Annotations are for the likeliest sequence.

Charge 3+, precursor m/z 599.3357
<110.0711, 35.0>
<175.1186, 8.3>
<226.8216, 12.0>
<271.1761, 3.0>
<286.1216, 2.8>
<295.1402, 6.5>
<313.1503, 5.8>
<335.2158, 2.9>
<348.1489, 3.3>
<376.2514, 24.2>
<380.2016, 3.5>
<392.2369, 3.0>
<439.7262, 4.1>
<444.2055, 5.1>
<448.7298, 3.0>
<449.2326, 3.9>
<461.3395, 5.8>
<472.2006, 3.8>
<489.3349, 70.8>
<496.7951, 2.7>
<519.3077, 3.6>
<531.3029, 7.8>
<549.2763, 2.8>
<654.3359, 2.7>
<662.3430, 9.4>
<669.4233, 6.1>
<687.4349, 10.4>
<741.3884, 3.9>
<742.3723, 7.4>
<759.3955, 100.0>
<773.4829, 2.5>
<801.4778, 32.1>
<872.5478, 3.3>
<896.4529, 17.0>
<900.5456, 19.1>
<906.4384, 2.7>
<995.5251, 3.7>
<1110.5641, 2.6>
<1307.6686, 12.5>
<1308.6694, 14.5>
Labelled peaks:
* 175.12 = y1 +R
* 531.30 = y4 +GWL
* 662.34 = y5 +M
* 759.40 = y6 +P
* 380.20 = y6++
* 896.45 = y7 +H
* 448.73 = y7++
* 995.53 = y8 +V
* 1307.67 = y11 +PTN
* 654.34 = y11++
* 376.25 = b1 +[TMTpro]-A
* 489.33 = b2 +I
* 687.43 = b4 +PT
* 801.48 = b5 +N
* 900.55 = b6 +V
* 519.31 = b7++ +H
* 271.18 = y2-NH3
* 742.37 = y6-NH3
* 669.42 = b4-H2O
* 461.34 = a2
* 773.48 = a5
* 872.55 = a6
* 286.12 = internal PMG
* 295.14 = internal PTN-H2O
* 313.15 = internal PTN
* 472.20 = internal PMGW
* 549.28 = internal PTNVH
* 110.07 = Imm-H
* 1308.67 = y11 13C
Match: [TMTpro]-AIPTNVHPMGWLR (prob. 99%)
Mods: a TMTpro tag on the N-terminus
Elemental formula: C76[13C]7H131N21[15N]2O19S
Intensity explained: 90%

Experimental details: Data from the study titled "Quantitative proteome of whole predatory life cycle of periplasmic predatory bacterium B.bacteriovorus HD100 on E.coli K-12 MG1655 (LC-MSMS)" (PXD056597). Taxon: Bdellovibrio bacteriovorus HD100. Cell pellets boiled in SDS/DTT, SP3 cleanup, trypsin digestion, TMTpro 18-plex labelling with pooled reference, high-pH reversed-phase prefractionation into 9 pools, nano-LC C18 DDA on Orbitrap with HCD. Sample conditions: strain: HD100 and K-12 MG1655; material: cell pellet; genotype: wild type; medium: Ca/HEPES buffer. Peptides were produced with trypsin as the protease. The instrument was Orbitrap Fusion Lumos.